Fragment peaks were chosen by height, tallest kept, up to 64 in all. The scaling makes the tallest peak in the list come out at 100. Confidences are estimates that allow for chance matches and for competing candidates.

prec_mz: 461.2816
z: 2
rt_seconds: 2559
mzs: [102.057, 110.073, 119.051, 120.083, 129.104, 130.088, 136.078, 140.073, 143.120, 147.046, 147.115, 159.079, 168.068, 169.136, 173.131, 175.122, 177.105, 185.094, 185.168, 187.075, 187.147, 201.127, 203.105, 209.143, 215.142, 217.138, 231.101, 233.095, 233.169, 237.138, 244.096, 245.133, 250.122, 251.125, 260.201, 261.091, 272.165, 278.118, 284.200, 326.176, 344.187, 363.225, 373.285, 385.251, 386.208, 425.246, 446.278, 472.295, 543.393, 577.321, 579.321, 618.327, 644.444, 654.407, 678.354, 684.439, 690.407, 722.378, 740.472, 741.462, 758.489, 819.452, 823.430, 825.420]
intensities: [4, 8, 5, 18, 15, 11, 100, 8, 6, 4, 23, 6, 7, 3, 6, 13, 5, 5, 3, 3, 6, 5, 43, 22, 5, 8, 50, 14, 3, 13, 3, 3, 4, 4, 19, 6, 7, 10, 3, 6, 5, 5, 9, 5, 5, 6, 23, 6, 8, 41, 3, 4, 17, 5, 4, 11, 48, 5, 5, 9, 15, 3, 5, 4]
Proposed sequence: YNTGIILK, probability 0.99
Calculated monoisotopic mass: 920.5331 Da | Share of listed intensity explained: 37% | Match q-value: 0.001 | Source protein: Transcription antiterminator BglG (licT, A0A1D2KEQ0) | Position in protein: 108-115 | Species: Brochothrix thermosphacta | Neutral mass: 920.549 Da
Explained peaks: 129.104 [y1-18] | 130.088 [y1-17] | 136.078 [Imm-Y] | 147.115 [y1] | 250.122 [a2] | 260.201 [y2] | 261.091 [b2-17] | 272.165 [int. TGI] | 278.118 [b2] | 284.200 [int. GII] | 373.285 [y3] | 385.251 [int. TGII] | 386.208 [int. NTGI] | 543.393 [y5] | 644.444 [y6] | 740.472 [y7-18] | 741.462 [y7-17] | 758.489 [y7]

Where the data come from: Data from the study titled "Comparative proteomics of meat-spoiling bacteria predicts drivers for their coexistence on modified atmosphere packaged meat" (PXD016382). Experimental condition: material: bacterial cells; medium: meat simulation medium; time: exponential growth phase. Proteins were proteolysed with trypsin. The spectra come from Q Exactive HF-X, and fragmentation was by HCD.